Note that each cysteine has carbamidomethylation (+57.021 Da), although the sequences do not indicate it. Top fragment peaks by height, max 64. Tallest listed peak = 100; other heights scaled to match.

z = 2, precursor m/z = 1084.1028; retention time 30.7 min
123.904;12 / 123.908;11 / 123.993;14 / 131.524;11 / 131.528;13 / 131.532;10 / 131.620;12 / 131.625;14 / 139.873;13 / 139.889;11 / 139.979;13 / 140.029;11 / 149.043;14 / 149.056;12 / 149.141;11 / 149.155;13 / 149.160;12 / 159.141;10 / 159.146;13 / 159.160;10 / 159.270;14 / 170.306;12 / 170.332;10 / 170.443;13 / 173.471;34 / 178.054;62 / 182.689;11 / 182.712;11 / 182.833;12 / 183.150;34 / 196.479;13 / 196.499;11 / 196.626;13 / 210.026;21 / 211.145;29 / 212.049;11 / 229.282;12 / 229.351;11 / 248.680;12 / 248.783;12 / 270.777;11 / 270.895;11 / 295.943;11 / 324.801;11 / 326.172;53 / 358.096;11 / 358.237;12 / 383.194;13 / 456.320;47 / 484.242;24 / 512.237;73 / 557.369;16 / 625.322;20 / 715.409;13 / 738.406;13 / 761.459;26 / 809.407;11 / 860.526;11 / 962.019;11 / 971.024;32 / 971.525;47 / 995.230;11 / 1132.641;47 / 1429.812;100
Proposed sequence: LLPIDGEPTVGSQVGFTPLVK, probability 90%
Mods: none
Calculated mass: 2166.1936 Da
Error: -1.2 ppm
Cleavages seen: 7 of 20
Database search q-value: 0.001
Protein match: Threonine synthase (thrC, Q1PUL7)
Residues: 70-90
Species: Kuenenia stuttgartiensis
Precursor neutral mass: 2166.191 Da
Peptide ends: one end was not made by the enzyme
Order not shown by the fragments: P3-E7, P8-V10, G11-Q13, G15-F16, P18-K21
Annotated peaks:
326.17: internal-PID
383.19: internal-PIDG
456.32: y4
512.24: internal-PIDGE
557.37: y5
715.41: y14(2+)
738.41: b7
761.46: y7
860.53: y8
962.02: y19-H2O(2+)
971.02: y19(2+)
971.53: y19(2+) M+1
1132.64: y11
1429.81: y14

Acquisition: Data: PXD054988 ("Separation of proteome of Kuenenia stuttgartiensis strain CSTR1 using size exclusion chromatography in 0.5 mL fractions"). In terms of species, the sample is from Candidatus Kuenenia stuttgartensis. Sample conditions: run type: fraction series; strain: CSTR1; material: cell extract; extract: size exclusion fraction F17 (0.5 mL); fraction: F17. Digestion was done with trypsin. Peptides were fragmented with HCD and the spectra were recorded on Orbitrap Fusion.